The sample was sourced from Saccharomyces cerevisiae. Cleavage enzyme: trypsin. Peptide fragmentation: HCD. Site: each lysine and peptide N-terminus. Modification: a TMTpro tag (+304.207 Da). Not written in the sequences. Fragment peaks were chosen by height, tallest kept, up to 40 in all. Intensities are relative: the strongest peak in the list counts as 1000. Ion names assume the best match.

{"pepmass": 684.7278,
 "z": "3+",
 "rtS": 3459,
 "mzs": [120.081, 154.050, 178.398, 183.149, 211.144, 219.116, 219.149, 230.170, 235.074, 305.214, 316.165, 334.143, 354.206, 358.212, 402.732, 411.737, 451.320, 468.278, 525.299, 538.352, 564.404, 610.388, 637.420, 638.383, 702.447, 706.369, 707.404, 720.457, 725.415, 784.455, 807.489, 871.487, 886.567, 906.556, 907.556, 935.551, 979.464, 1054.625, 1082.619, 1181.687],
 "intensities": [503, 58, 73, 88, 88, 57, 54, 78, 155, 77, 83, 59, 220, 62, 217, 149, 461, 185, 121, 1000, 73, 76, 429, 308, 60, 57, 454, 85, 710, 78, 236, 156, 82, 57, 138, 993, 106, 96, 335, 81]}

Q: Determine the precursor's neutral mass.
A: M = (m/z − 1.00728) × 3 = 2051.162 Da.

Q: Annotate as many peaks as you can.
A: 451.320 = y1; 538.352 = y2; 637.420 = y3; 784.455 = y4; 871.487 = y5; 468.278 = b1; 525.299 = b2; 638.383 = b3; 725.415 = b4; 935.551 = b6; 1082.619 = b7; 1181.687 = b8; 720.457 = y4-CH4SO; 807.489 = y5-CH4SO; 906.556 = y6-CH4SO; 707.404 = b4-H2O; 610.388 = a3; 907.556 = a6; 1054.625 = a7; 183.149 = int PL-CO; 211.144 = int PL; 235.074 = int SM(ox); 334.143 = int VSM(ox); 358.212 = int PLF; 120.081 = immonium F; 305.214 = cleaved tag

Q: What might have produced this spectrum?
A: YGISPLFVSM(ox)VSK
Conf.: very strong, 99%
Also possible: -

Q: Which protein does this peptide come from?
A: Large ribosomal subunit protein mL58 (MRPL20, P22354), residues 142 to 154.